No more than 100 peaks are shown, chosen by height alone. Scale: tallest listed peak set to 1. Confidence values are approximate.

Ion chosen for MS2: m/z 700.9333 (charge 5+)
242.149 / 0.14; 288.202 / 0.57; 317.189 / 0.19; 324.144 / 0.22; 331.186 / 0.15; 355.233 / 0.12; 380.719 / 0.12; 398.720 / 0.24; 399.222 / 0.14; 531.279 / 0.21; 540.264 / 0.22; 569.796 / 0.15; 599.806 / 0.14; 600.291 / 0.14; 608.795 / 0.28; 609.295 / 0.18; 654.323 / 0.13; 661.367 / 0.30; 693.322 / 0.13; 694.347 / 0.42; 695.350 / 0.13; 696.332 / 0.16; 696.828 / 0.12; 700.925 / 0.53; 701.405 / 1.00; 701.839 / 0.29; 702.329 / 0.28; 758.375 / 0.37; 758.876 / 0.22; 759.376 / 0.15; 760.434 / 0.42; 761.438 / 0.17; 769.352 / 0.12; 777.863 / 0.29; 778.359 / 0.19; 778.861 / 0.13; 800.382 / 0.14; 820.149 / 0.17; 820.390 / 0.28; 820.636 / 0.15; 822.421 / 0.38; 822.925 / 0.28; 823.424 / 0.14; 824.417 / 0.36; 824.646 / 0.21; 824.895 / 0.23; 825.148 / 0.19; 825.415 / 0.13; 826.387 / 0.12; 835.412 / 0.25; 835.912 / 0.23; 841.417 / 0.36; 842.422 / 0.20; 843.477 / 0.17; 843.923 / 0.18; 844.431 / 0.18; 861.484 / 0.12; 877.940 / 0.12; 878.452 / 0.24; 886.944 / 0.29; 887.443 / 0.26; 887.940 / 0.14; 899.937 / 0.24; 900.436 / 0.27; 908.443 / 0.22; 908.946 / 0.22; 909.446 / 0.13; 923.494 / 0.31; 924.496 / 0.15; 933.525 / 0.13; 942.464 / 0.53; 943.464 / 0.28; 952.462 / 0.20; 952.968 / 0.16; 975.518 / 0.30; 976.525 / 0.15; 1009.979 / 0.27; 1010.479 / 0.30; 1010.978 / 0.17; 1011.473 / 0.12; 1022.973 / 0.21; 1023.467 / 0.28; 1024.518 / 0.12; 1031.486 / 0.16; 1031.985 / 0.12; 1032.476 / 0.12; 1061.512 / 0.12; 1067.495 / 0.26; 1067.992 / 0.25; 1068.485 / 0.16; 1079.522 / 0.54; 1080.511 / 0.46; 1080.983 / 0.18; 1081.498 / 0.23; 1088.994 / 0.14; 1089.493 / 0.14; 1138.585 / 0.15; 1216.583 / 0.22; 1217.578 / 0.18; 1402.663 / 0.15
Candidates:
#1 (carb)-YPIEHGIITNWDDMEKIWHHTFYNELR, high
Modified residues: carbamylation on the N-terminus; Monoisotopic mass: 3499.6408 Da; Share of listed intensity explained: 40%; Backbone bonds with an ion: 13 of 26; Measured neutral mass: 3499.630 Da; Residues whose order the peaks leave open: Y1-W11, Y23-E25, L26-R27
Annotated peaks:
mz,ion
288.20,y2
1079.52,y8
942.46,y7
694.35,y5
822.42,y12 2+
758.38,y11 2+
841.42,y6
1010.48,y15 2+ isotope
886.94,y13 2+
608.80,y9 2+
943.46,y7 isotope
822.93,y12 2+ isotope
1009.98,y15 2+
1067.50,y16 2+
887.44,y13 2+ isotope
835.41,b7-H2O
1067.99,y16 2+ isotope
1216.58,y9
540.26,y8 2+
758.88,y11 2+ isotope
842.42,y6 isotope
952.46,y14 2+
609.30,y9 2+ isotope
1217.58,y9 isotope
1010.98,y15 2+ 2nd isotope
1068.49,y16 2+ 2nd isotope
952.97,y14 2+ isotope
759.38,y11 2+ 2nd isotope
1402.66,y10
887.94,y13 2+ 2nd isotope
823.42,y12 2+ 2nd isotope
695.35,y5 isotope
693.32,y10-NH3 2+
1061.51,y8-H2O
877.94,y13-H2O 2+
1011.47,y15 2+ 3rd isotope

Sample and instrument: Organism of origin: Homo sapiens. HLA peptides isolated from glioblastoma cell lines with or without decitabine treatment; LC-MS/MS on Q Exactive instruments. Precursor fragmentation: HCD.